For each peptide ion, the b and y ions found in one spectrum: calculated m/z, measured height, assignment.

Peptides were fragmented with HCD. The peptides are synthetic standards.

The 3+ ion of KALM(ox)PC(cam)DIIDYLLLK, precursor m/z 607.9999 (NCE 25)
147.113	6	y1
260.197	7	y2
313.223	4	b3
359.175	2	b6++
373.281	7	y3
416.688	24	b7++
439.273	18	y7++
460.259	30	b4
473.230	25	b8++
486.365	5	y4
495.815	2	y8++
529.772	5	b9++
587.286	2	b10++
649.428	23	y5
668.817	4	b11++
681.870	18	y11++
717.342	6	b6
725.359	4	b12++
764.455	100	y6
832.369	68	b7
877.539	86	y7
945.453	57	b8
990.623	8	y8
1058.537	1	b9
1105.650	8	y9
1173.564	2	b10

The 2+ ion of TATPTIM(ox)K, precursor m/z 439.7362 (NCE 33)
147.113	25	y1
173.092	100	b2
274.140	13	b3
294.148	46	y2
303.170	48	y5++
353.694	8	y6++
407.232	24	y3
508.280	27	y4
605.333	73	y5
706.380	24	y6
777.417	1	y7

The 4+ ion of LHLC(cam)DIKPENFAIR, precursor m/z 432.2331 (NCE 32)
144.605	1	y2++
175.119	57	y1
180.124	1	y3++
251.150	66	b2
253.658	4	y4++
288.203	100	y2
320.150	2	b5++
359.240	84	y3
364.234	30	b3
423.727	2	y7++
487.775	2	y8++
489.266	4	b8++
506.309	17	y4
524.265	7	b4
538.280	1	y13+++
553.787	8	b9++
610.808	4	b10++
620.352	2	y5
639.292	40	b5
752.376	20	b6
846.447	5	y7
880.471	3	b7

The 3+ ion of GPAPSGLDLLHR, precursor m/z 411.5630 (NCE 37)
155.081	100	b2
156.593	3	y2++
175.119	56	y1
213.135	2	y3++
226.119	11	b3
269.677	2	y4++
312.178	35	y2
383.732	2	y6++
410.203	2	b5
412.243	3	y7++
425.262	31	y3
455.759	3	y8++
467.225	2	b6
504.285	4	y9++
538.346	49	y4
653.373	38	y5
766.457	6	y6
823.478	28	y7
910.510	62	y8
921.504	2	b10
1007.563	2	y9

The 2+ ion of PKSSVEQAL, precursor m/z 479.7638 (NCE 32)
132.102	100	y1
203.139	62	y2
226.155	32	b2
313.187	23	b3
314.669	11	b6++
331.198	4	y3
378.698	27	b7++
400.219	16	b4
414.217	7	b8++
499.287	25	b5
628.330	34	b6
646.341	3	y6
756.389	48	b7
827.426	34	b8
861.468	5	y8

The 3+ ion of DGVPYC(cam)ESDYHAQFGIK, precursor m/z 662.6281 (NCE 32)
147.113	38	y1
173.056	37	b2
260.197	9	y2
272.124	36	b3
317.218	24	y3
369.177	1	b4
400.724	23	y7++
464.287	27	y4
482.256	38	y8++
539.769	3	y9++
583.285	13	y10++
592.345	19	y5
647.807	12	y11++
663.382	74	y6
727.822	93	y12++
800.441	29	y7
809.354	61	y13++
857.880	100	y14++
963.505	20	y8
1078.532	12	y9
1165.564	27	y10
1294.606	18	y11
1454.637	18	y12
1617.700	4	y13

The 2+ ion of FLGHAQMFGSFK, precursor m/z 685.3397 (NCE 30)
147.113	55	y1
261.160	16	b2
294.181	25	y2
318.181	5	b3
381.213	11	y3
438.235	26	y4
455.240	22	b4
526.277	19	b5
526.753	68	y9++
555.263	92	y10++
585.303	22	y5
611.805	45	y11++
654.336	20	b6
716.344	26	y6
785.376	9	b7
844.402	42	y7
915.439	100	y8
932.445	11	b8
989.466	4	b9
1052.498	14	y9
1076.498	16	b10
1109.520	77	y10
1222.604	10	y11
1223.567	5	b11

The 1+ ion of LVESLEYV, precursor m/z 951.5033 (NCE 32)
118.086	7	y1
213.160	100	b2
281.150	37	y2
342.202	51	b3
429.234	59	b4
542.318	19	b5
671.361	23	b6
834.424	5	b7

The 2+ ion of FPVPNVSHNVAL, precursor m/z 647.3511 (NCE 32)
132.102	4	y1
203.139	4	y2
245.128	59	b2
344.197	23	b3
439.730	21	b8++
475.756	7	y9++
496.751	100	b9++
546.285	29	b10++
553.309	6	y5
573.817	3	y11++
581.804	11	b11++
640.341	5	y6
654.361	3	b6
741.393	4	b7
853.453	3	y8
878.452	9	b8
950.505	51	y9
992.495	5	b9
1049.574	10	y10
1146.627	2	y11

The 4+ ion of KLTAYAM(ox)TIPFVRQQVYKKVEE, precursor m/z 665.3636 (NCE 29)
148.060	4	y1
242.186	2	b2
398.207	7	b7++
414.271	1	b4
448.731	7	b8++
504.266	4	y4
505.273	1	b9++
550.638	17	y13+++
577.334	5	b5
632.361	2	y5
648.372	8	b6
703.394	2	y11++
776.928	3	y12++
795.407	8	b7
825.454	100	y13++
881.996	2	y14++
896.455	15	b8
932.511	4	b16++
1009.539	2	b9

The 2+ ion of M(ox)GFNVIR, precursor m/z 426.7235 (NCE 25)
175.119	57	y1
205.064	29	b2
288.203	50	y2
324.695	8	y5++
352.133	27	b3
387.271	38	y3
466.175	6	b4
501.314	100	y4
565.244	10	b5
648.383	54	y5
678.328	3	b6
705.404	72	y6